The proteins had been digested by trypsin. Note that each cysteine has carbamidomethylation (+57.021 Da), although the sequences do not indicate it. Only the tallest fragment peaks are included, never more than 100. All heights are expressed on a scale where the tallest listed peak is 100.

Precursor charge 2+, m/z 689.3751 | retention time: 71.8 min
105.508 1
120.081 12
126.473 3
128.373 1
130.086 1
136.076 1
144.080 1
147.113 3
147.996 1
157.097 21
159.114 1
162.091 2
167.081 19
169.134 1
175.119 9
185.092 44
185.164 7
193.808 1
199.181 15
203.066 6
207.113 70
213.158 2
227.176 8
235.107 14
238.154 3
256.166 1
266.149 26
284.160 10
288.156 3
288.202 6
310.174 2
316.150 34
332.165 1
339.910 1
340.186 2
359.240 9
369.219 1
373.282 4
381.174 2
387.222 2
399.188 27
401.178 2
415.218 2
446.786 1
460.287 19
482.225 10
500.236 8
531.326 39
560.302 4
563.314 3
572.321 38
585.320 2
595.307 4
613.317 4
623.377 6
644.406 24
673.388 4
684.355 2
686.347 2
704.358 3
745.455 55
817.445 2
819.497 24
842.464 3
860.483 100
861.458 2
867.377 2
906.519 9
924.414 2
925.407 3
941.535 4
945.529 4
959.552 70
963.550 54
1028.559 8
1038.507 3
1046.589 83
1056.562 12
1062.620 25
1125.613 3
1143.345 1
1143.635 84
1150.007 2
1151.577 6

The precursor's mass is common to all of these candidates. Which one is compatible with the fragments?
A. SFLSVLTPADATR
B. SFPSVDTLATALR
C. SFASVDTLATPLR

Chosen: B (SFPSVDTLATALR).

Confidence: 99%
Labelled peaks:
175.119	y1 +R
288.202	y2 +L
359.240	y3 +A
460.287	y4 +T
531.326	y5 +A
644.406	y6 +L
745.455	y7 +T
860.483	y8 +D
959.552	y9 +V
1046.589	y10 +S
1143.635	y11 +P
572.321	y11++
235.107	b2 +SF
842.464	y8-H2O
941.535	y9-H2O
563.314	y11-H2O++
401.178	b4-H2O
207.113	a2
157.097	int PS-CO
167.081	int PS-H2O
185.092	int PS
266.149	int PSV-H2O
284.160	int PSV
316.150	int VDT
387.222	int TLAT
399.188	int PSVD
500.236	int PSVDT
613.317	int PSVDTL
120.081	immonium F